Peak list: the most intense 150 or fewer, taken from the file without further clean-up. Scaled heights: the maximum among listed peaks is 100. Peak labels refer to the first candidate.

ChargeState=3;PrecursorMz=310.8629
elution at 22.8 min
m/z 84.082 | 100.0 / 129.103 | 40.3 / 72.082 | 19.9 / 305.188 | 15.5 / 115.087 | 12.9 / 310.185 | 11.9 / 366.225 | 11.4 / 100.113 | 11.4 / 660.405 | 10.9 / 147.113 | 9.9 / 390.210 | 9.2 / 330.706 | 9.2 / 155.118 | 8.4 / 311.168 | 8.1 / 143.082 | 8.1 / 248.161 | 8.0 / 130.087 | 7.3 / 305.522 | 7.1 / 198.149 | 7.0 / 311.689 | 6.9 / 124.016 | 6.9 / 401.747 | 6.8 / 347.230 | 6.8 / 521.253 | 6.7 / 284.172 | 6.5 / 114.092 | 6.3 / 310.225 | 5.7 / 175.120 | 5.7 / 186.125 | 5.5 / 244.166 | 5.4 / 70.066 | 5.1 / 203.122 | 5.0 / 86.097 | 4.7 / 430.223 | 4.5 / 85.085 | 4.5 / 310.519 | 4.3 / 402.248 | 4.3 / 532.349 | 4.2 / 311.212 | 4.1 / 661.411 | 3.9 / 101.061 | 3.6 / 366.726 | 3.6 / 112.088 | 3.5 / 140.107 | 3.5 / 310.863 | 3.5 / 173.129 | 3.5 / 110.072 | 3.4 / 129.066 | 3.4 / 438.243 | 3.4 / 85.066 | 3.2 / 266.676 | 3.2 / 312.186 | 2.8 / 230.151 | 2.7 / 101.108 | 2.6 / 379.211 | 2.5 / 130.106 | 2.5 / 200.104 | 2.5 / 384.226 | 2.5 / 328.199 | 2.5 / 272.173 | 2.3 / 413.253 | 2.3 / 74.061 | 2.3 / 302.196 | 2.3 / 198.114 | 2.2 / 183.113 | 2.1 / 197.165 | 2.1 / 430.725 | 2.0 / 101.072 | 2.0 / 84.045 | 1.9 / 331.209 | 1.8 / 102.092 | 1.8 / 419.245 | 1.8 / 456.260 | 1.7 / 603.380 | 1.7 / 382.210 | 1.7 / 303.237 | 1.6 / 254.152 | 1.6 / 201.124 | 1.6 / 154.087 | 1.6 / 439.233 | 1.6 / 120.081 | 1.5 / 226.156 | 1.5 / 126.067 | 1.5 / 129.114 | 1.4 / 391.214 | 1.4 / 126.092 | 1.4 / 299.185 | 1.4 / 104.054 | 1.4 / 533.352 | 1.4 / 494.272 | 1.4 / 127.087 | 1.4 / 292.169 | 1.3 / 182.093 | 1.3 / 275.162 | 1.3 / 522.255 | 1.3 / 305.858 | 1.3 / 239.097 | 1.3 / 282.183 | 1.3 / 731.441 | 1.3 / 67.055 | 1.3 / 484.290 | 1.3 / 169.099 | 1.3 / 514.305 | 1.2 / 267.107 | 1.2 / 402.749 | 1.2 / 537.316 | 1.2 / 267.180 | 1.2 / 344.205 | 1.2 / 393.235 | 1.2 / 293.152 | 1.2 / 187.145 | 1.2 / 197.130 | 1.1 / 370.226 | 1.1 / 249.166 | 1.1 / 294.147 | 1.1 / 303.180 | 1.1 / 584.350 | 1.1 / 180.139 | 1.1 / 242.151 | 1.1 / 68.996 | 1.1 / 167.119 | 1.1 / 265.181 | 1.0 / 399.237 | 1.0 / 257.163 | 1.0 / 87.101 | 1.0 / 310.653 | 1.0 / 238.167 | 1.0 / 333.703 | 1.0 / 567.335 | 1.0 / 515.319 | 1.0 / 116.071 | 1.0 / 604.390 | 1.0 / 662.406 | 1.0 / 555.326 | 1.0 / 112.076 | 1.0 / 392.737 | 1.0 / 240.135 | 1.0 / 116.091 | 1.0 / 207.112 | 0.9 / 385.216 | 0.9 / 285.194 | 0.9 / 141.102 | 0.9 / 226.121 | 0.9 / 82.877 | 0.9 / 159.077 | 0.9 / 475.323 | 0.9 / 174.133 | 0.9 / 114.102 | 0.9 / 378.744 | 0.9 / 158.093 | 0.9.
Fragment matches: 147.113: y1+ +K; 74.061: y1++; 248.161: y2+ +T; 347.230: y3+ +V; 475.323: y4+ +K; 238.167: y4++; 532.349: y5+ +G; 266.676: y5++; 603.380: y6+ +A; 302.196: y6++; 660.405: y7+ +G; 330.706: y7++; 731.441: y8+ +A; 366.225: y8++; 401.747: y9++ +A; 328.199: b4+; 399.237: b5+ +A; 456.260: b6+ +G; 584.350: b7+ +K; 392.737: b9++ +VT; 129.103: y1-H2O+; 130.087: y1-NH3+; 230.151: y2-H2O+; 116.071: y2-NH3++; 515.319: y5-NH3+; 393.235: y9-NH3++; 183.113: b2-NH3+; 254.152: b3-NH3+; 127.087: b3-H2O++; 382.210: b5-NH3+; 438.243: b6-H2O+; 439.233: b6-NH3+; 284.172: b7-NH3++; 333.703: b8-NH3++; 384.226: b9-NH3++; 101.108: a1+; 305.188: precursor-NH3+++; 310.863: precursor+++; 200.104: int(AAG); 257.163: int(AGK); 285.194: int(GKV); 72.082: imm(V); 84.082: imm(K-NH3); 85.085: imm(K-NH3) isotope; 130.106: y1-H2O+ isotope; 249.166: y2+ isotope; 267.180: y5++ isotope; 305.522: precursor-NH3+++ isotope; 305.858: precursor-NH3+++ 2nd isotope; 331.209: y7++ isotope; 366.726: y8++ isotope; 402.248: y9++ isotope; 402.749: y9++ 2nd isotope; 533.352: y5+ isotope; 661.411: y7+ isotope
Suggested sequence: KAAGAGKVTK (prob. 99%)
Mass error: +1.1 ppm | Share of listed intensity explained: 56% | Cleavages seen: 9 of 9 | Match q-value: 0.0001 | Observed mass: 929.567 Da | Order not fixed by the main ion series: none

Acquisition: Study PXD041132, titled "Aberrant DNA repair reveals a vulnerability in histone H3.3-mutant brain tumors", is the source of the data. The material is from Homo sapiens. Recorded for this sample: strain: U2OS; material: cells (histone gel bands from total extract). Enzyme used for proteolysis: trypsin. MS2 spectra: HCD, acquired on Q Exactive HF.